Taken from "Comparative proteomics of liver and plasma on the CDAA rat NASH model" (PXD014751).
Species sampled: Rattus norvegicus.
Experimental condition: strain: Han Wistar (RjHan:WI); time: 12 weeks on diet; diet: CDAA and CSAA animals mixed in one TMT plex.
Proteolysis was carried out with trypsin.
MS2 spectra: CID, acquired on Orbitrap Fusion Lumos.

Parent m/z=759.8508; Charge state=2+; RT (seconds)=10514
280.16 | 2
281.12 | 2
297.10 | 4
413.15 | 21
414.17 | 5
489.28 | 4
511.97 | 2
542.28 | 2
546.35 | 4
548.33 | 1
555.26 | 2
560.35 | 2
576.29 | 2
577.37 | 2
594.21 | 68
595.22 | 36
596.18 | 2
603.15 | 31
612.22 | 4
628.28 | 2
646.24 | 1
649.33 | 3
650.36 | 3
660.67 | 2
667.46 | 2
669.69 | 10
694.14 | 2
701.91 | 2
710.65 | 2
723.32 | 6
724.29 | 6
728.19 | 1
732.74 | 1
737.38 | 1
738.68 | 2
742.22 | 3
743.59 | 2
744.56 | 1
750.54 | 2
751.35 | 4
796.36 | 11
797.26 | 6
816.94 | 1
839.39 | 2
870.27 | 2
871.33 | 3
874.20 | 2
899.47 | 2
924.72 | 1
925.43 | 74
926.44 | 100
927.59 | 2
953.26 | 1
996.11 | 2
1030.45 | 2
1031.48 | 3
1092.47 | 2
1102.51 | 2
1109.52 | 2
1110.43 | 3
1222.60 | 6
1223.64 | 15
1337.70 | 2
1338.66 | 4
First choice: [TMT6plex]-TSAC[Carbamidomethyl]FEPSLDY
Chance of being right: 99%
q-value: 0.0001 | Taxon: Rattus norvegicus | Neutral mass: 1517.687 Da | Peptide ends: one end was not made by the enzyme | Residues whose order the peaks leave open: T1-A3, P7-S8, D10-Y11
Marked peaks: y2 (297.10), y6 (723.32), y8 (1030.45), b3 (489.28), b4 (649.33), b5 (796.36), b6 (925.43), b8 (1109.52), b9 (1222.60), y5-18 (576.29), precursor-17^2 (751.35)